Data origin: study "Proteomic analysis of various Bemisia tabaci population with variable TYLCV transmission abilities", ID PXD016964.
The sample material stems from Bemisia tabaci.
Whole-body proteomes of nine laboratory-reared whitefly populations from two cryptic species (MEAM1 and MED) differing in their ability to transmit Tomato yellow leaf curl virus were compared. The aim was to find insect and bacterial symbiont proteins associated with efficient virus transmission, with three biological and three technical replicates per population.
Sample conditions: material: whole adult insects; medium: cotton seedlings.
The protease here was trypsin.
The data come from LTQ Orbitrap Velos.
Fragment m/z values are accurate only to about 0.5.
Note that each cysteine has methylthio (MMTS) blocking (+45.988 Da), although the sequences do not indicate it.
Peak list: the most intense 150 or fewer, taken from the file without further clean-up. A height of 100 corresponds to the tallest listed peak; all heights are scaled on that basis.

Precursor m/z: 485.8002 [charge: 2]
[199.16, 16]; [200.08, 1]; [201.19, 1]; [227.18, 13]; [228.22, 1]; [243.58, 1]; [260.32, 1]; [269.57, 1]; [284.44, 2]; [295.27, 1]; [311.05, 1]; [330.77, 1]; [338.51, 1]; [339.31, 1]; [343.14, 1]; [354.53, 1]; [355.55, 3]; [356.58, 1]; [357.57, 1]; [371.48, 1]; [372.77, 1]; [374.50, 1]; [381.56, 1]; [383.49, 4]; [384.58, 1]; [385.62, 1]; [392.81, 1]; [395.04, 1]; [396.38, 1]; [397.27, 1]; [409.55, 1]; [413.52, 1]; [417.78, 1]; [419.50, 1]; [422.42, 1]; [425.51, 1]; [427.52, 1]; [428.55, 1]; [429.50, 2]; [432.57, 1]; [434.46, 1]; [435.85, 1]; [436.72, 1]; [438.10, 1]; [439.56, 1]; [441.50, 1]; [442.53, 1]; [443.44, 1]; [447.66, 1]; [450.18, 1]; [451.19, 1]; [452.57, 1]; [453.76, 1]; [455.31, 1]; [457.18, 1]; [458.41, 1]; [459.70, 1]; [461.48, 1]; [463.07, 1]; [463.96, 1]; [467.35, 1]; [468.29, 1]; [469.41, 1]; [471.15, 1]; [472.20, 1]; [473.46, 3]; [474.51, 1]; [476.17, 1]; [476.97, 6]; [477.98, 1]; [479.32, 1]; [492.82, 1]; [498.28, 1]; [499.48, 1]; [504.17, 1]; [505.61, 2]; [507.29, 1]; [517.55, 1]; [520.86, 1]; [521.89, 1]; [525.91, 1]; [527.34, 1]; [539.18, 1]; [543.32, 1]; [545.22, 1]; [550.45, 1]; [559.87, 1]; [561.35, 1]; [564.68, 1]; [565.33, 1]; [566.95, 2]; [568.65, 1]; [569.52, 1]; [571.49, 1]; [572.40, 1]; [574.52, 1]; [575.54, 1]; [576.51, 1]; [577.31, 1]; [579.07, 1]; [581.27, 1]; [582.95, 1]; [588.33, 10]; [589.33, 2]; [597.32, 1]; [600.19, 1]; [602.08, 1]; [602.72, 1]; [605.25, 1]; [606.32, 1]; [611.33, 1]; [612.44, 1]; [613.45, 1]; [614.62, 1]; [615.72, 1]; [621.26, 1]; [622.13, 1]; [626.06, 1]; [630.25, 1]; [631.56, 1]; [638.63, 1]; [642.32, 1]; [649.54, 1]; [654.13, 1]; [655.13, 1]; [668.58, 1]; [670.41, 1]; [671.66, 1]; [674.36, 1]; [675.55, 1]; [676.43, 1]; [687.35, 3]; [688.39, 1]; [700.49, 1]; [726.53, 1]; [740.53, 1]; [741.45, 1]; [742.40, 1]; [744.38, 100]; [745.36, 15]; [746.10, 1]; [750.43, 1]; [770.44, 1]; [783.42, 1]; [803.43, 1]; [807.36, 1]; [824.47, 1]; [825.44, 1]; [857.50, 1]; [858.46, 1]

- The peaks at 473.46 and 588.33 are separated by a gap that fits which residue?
  That is a gap of 114.87, so it matches aspartate (D) (residue mass 115.03).

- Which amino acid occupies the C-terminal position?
  Lysine, written K.

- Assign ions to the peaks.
  * 473.46 = y(4)
* 588.33 = y(5)
* 687.35 = y(6)
* 744.38 = y(7)
* 429.50 = y(8)^2
* 227.18 = b(2)
* 383.49 = b(4)
* 199.16 = a(2)
* 476.97 = precursor-18^2
* 384.58 = b(4) isotope
* 474.51 = y(4) isotope
* 589.33 = y(5) isotope
* 688.39 = y(6) isotope
* 745.36 = y(7) isotope

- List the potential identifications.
  LIGVDVNLK, 99%

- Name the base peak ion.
  m/z 744.38 is y(7): the last 7 residues (GVDVNLK), charge 1+.